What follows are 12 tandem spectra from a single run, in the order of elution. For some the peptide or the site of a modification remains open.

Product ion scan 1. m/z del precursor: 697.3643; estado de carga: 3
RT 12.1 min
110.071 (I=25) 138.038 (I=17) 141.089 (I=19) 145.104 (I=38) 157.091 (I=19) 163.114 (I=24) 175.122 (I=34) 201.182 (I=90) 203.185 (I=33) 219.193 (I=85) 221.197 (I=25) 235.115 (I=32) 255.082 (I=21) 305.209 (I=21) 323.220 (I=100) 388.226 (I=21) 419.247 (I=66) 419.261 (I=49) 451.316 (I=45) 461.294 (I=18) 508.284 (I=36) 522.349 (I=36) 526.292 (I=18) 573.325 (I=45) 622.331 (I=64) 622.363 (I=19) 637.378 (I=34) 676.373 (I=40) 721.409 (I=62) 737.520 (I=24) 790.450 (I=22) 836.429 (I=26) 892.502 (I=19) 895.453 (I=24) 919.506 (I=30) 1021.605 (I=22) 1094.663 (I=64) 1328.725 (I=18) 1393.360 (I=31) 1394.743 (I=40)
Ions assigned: {"cleaved tag": 305.209, "b1": 419.247, "y1": 451.316, "y2": 522.349, "b3": 573.325, "y3": 637.378, "y14++": 836.429, "y7": 919.506}
Candidates, best first: {"(+304.21)-NPGPPQFEGPGADAK(+304.21)": "strong"}
Protein's organism: Arachis hypogaea
Observed mass: 2089.071 Da

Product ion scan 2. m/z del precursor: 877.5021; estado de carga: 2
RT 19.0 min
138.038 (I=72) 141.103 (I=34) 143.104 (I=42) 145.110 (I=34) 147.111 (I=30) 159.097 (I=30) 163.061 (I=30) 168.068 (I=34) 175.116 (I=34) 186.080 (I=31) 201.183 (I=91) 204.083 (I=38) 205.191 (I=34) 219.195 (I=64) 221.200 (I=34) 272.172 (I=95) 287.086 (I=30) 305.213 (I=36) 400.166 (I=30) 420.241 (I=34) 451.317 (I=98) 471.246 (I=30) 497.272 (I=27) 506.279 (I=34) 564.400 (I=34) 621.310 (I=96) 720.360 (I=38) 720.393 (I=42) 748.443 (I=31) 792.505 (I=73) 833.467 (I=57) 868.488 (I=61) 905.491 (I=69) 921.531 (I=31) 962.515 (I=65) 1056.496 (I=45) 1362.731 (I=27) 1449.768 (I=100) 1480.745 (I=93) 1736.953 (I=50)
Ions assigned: {"cleaved tag": 305.213, "y1": 451.317, "b2": 506.279, "y2": 564.400, "b3": 621.310, "b4": 720.393, "y4": 792.505, "b5": 833.467, "p-H2O++": 868.488, "y5": 921.531, "b6": 962.515}
Candidates, best first: {"(+304.21)-SNDVIEPMIK(+304.21)": "very strong"}
Observed mass: 1752.990 Da

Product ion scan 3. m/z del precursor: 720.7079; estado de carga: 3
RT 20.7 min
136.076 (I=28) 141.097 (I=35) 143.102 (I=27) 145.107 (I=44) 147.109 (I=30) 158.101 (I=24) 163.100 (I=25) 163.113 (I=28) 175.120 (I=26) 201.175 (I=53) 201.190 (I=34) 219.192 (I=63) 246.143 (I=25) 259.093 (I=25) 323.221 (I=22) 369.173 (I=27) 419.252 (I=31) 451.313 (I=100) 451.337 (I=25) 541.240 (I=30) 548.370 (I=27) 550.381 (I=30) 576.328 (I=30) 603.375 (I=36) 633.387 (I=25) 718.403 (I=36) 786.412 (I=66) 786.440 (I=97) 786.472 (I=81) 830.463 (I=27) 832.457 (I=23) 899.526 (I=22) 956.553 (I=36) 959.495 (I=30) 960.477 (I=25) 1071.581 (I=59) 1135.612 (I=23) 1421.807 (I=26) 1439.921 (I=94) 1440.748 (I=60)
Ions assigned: {"imm. Y": 136.076, "b1": 419.252, "y1": 451.313, "b3": 603.375, "b4": 718.403, "y4": 830.463, "b5": 832.457, "y5": 959.495}
Candidates, best first: {"(+304.21)-NALN(+0.98)NQLQEYSEK(+304.21)": "very strong"}
Protein's organism: Arachis hypogaea
Observed mass: 2159.102 Da

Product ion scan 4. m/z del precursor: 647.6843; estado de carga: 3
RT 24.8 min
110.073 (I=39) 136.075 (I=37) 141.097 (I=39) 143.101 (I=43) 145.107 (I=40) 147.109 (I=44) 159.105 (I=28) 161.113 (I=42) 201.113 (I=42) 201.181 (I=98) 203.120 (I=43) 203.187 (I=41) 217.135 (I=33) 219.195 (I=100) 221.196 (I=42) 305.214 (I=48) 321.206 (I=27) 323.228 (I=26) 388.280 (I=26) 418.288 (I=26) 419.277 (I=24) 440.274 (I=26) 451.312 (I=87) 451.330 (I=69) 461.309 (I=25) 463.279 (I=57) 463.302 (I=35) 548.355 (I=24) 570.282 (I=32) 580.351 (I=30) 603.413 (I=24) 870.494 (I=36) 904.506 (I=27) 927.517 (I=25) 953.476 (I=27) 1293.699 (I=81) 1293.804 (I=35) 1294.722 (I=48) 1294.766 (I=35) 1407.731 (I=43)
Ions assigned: {"cleaved tag": 305.214, "y1": 451.312, "y2": 580.351}
Candidates, best first: {"(+304.21)-NDTRSDAQAPEK(+304.21) with an M+1 precursor": "very weak"}
Observed mass: 1940.031 Da (M+1 peak)

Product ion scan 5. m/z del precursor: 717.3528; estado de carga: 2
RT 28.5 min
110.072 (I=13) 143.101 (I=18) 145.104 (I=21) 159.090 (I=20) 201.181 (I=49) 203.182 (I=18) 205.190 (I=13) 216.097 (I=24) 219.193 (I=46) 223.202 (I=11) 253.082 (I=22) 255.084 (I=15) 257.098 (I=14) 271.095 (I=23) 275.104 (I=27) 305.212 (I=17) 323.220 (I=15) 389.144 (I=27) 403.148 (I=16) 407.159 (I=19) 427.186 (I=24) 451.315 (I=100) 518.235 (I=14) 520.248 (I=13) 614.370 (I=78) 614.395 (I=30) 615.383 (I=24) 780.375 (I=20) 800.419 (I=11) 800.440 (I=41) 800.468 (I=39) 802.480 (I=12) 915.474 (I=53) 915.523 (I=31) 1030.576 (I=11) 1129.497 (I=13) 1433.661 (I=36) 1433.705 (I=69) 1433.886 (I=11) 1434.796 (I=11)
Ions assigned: {"imm. W": 159.090, "cleaved tag": 305.212, "y6": 780.375, "p": 1433.705}
Candidates, best first: {"(+304.21)-SFN(+0.98)GQSWFR": "very weak", "(+304.21)-SFNGQSWFR with an M+1 precursor": "very weak"}
Observed mass: 1432.691 Da

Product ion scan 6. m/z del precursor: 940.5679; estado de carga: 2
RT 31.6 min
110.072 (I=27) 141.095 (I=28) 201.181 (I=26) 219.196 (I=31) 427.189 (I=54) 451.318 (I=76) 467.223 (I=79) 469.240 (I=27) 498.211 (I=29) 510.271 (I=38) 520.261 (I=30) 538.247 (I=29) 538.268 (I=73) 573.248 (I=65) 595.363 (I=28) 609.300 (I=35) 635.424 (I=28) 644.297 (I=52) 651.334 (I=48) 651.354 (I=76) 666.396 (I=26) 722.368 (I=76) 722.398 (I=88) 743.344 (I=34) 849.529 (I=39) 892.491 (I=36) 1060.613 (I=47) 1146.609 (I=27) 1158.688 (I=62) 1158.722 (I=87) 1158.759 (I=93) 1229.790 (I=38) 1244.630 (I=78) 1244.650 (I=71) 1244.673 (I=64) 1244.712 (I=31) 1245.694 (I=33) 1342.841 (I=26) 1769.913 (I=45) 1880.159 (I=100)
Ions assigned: {"imm. H": 110.072, "y1": 451.318, "b4": 467.223, "b5-H2O": 520.261, "b5": 538.268, "b6": 651.354, "y5": 849.529, "b11": 1146.609, "y8": 1158.722, "y9": 1229.790, "b12": 1245.694, "y10": 1342.841}
Candidates, best first: {"LSHEALAPLVDVALK(+304.21)": "very strong"}
Protein's organism: Arachis hypogaea
Observed mass: 1879.121 Da

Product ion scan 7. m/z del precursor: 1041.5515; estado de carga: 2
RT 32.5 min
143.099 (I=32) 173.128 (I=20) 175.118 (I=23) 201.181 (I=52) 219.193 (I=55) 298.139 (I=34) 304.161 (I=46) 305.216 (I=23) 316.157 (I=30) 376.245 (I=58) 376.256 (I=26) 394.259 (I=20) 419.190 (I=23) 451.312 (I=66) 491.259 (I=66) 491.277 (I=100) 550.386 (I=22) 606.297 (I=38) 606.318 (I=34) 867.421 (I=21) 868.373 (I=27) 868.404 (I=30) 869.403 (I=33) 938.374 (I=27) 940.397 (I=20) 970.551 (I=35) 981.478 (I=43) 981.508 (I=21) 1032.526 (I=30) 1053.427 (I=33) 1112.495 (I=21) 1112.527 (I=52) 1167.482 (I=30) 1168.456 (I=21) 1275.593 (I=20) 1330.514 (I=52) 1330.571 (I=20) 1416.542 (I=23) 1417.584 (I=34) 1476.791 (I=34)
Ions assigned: {"b1": 376.245, "y1": 451.312, "b2": 491.277, "y2": 550.386, "b3": 606.297, "b5": 868.404, "b5 M+1": 869.403, "y5": 970.551, "b6": 981.478, "p-H2O++": 1032.526, "b7": 1112.527, "b8": 1275.593, "y9": 1476.791}
Candidates, best first: {"(+304.21)-AN(+0.98)DFDLMYEQVK(+304.21)": "strong"}
Protein's organism: Arachis hypogaea
Observed mass: 2081.088 Da

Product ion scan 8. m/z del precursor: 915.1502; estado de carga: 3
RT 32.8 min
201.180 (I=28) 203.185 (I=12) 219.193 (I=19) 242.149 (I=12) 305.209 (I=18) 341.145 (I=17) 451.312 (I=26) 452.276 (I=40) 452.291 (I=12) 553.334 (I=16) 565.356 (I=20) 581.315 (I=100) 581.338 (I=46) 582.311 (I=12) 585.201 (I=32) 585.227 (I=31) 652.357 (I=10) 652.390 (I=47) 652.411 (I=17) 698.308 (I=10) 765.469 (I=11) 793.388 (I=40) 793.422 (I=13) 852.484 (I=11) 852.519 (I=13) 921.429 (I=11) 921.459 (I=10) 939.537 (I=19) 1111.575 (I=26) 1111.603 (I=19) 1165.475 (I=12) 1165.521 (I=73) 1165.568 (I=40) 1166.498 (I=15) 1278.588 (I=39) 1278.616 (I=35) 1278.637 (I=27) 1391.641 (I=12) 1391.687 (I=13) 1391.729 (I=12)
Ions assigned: {"internal LQ": 242.149, "cleaved tag": 305.209, "internal PN(+0.98)Q": 341.145, "y1": 451.312, "b1": 452.276, "a2": 553.334, "y2": 565.356, "b2": 581.315, "y3": 652.390, "y4": 765.469, "b4": 793.388, "y5": 852.519, "b5": 921.459, "y6": 939.537, "y8": 1111.603, "b7": 1165.521, "b8": 1278.616, "b9": 1391.687}
Candidates, best first: {"(+304.21)-FEPN(+0.98)QEDLILQGDSSISNK(+304.21)": "very strong"}
Observed mass: 2742.429 Da

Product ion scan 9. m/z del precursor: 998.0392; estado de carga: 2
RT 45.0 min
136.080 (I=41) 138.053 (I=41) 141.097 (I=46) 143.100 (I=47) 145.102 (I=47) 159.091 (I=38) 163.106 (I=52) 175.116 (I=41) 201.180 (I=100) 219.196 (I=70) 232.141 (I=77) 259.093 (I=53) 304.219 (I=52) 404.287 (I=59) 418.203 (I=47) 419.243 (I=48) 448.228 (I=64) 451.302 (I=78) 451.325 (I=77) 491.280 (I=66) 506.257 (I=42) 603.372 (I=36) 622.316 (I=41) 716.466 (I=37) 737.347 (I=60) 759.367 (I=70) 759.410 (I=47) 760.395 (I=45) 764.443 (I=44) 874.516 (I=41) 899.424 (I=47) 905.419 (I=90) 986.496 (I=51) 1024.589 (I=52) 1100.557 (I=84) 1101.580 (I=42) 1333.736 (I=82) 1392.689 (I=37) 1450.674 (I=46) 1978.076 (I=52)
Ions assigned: {"imm. W": 159.091, "y1": 175.116, "b1": 404.287, "y3": 448.228, "b3": 603.372, "y6": 759.367}
Candidates, best first: {"(+304.21)-VQAAFIVSDPVDWSR with an M+1 precursor": "weak", "(+304.21)-NFTRSSSIPQANRGR": "very weak"}
Observed mass: 1994.064 Da (M+1 peak)

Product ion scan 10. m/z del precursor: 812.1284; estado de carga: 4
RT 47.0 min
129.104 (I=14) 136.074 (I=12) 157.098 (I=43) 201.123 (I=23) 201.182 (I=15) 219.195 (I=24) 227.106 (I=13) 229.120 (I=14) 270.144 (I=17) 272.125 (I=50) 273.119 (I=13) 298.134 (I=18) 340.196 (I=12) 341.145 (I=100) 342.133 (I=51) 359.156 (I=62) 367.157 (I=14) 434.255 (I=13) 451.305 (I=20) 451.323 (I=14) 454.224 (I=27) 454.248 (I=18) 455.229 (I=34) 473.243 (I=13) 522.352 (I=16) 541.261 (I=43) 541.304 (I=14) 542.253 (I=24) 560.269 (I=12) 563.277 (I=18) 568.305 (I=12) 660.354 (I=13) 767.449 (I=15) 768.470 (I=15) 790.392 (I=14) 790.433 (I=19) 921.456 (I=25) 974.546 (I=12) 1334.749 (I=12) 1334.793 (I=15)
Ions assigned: {"imm. Y": 136.074, "b1": 434.255, "y5": 563.277, "b4": 790.433, "b5": 921.456}
Candidates, best first: {"(+304.21)-EQEVMNNYEVQTDPEVLDMLDTATR with an M+1 precursor": "very weak", "(+304.21)-EQEVMNN(+0.98)YEVQTDPEVLDMLDTATR": "very weak", "(+304.21)-EQEVMN(+0.98)NYEVQTDPEVLDMLDTATR": "very weak"}
Observed mass: 3244.484 Da (M+1 peak)

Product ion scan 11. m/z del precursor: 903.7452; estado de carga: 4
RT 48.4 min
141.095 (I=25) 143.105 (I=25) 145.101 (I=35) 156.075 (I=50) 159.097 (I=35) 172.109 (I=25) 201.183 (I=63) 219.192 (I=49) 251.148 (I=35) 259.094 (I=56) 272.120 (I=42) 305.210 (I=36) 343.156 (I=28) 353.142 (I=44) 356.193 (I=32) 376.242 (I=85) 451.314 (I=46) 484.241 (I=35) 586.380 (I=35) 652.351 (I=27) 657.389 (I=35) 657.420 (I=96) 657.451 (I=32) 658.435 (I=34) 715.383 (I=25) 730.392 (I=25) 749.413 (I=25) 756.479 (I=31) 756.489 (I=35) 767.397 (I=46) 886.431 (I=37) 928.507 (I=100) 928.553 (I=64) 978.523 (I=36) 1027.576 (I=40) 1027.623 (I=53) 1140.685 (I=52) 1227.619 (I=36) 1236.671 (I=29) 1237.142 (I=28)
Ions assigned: {"y1": 156.075, "y2-H2O": 251.148, "internal VGD": 272.120, "cleaved tag": 305.210, "y3": 356.193, "internal PDGTL": 484.241, "b3": 586.380, "y6-H2O": 652.351, "y9++": 657.389, "b4": 657.420, "b5": 756.489, "y7": 767.397, "b7": 928.553, "b8": 1027.623, "b9": 1140.685, "y20-H2O++": 1227.619}
Candidates, best first: {"(+304.21)-APIAVGDVIPDGTLAFLDNDNK(+304.21)PQSVSIH": "strong"}
Observed mass: 3610.952 Da
Peptide ends: one end was not made by the enzyme

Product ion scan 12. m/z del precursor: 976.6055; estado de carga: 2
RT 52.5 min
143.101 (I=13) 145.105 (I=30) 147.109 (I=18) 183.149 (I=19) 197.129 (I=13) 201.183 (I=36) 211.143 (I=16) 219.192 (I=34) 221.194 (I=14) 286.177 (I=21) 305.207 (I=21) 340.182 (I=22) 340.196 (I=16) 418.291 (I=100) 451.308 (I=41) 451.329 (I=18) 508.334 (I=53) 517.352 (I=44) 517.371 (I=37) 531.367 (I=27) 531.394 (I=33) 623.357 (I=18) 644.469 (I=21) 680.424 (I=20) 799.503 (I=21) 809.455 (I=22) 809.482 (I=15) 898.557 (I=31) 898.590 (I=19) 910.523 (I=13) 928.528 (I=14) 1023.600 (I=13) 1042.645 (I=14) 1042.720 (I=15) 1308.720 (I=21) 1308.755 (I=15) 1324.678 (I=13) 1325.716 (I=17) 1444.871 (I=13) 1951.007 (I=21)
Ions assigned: no ion series assigned
Candidates, best first: no confident match
Observed mass: 1951.196 Da

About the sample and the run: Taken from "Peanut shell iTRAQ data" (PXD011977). Source species: Arachis hypogaea. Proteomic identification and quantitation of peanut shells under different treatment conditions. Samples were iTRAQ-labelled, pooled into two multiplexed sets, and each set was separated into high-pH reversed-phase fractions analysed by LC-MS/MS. The protein sample was treated with trypsin for digestion. Mass spectrometer used: TripleTOF 5600.